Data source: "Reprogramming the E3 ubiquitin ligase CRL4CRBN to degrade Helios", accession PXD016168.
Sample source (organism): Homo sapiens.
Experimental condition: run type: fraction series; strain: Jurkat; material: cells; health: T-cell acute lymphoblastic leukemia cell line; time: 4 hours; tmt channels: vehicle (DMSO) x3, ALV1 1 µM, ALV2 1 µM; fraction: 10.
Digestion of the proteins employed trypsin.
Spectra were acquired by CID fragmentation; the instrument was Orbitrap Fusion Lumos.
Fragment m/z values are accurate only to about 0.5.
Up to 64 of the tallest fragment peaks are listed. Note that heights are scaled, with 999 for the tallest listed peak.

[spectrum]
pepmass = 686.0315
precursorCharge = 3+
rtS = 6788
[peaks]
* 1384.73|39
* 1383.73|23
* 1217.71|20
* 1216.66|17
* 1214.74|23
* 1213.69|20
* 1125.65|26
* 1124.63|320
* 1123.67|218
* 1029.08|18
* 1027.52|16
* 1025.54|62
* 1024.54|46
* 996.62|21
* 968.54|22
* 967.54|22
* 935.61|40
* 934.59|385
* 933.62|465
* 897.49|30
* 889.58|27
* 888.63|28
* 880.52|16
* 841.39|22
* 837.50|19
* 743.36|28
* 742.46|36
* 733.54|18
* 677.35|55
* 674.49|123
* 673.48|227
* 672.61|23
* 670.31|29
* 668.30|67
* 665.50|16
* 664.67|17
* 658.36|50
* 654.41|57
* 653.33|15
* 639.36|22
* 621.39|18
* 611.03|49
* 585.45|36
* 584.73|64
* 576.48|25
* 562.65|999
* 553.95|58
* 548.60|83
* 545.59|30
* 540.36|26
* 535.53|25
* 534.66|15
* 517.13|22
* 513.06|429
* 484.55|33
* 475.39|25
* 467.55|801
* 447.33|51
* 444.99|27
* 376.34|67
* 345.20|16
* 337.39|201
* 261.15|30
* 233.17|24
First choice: (tmt)-FYSDPQGVPYPEAK(tmt) (near certain)
Formula: C91[13C]8H144N18[15N]2O27
Calculated mass: 2055.0719 Da
Error: +0.4 ppm
Bond coverage: 11 of 13
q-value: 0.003
Protein: Heat shock protein 105 kDa (HSPH1, Q92598)
Precursor neutral mass: 2055.073 Da
Residues whose order the peaks leave open: F1-Y2, S3-D4
Fragment assignments: 337.39 -> y4(2+), 376.34 -> y1, 447.33 -> y2, 467.55 -> y6(2+), 513.06 -> b7(2+), 540.36 -> b2, 545.59 -> y8(2+), 562.65 -> b8(2+), 576.48 -> y3, 611.03 -> b9(2+), 673.48 -> y4, 674.49 -> y4 13C, 742.46 -> b4, 933.62 -> y6, 967.54 -> b6, 1024.54 -> b7, 1123.67 -> b8, 1217.71 -> y9, 1383.73 -> b10